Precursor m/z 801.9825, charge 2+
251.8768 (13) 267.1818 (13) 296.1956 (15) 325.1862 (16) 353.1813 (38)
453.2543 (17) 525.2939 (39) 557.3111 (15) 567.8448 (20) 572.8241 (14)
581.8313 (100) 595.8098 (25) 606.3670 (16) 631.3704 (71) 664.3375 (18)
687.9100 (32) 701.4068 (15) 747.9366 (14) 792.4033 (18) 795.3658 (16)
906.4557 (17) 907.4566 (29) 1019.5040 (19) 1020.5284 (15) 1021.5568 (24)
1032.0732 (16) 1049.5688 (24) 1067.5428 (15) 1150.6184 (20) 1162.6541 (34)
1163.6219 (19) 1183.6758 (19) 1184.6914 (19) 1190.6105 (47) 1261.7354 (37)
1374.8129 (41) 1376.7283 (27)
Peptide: ARELSPQGPIIVLLP (70%)
Measured neutral mass: 1601.950 Da
Assignments: 557.3111 b5; 1049.5688 b10; 525.2939 b10^2; 1162.6541 b11; 581.8313 b11^2; 1261.7354 b12; 631.3704 b12^2; 1374.8129 b13; 687.9100 b13^2; 453.2543 b4-17; 572.8241 b11-18^2

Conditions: The biological material was derived from Myxococcus xanthus DK 1622. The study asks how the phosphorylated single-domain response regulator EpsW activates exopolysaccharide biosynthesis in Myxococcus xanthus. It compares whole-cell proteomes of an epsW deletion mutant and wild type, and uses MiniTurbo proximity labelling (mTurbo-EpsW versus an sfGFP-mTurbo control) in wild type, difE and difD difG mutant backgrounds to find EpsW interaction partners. Sample conditions: strain: DK1622 background; material: cells. Digestion: trypsin. Acquisition details: instrument Orbitrap Exploris 480, fragmentation HCD.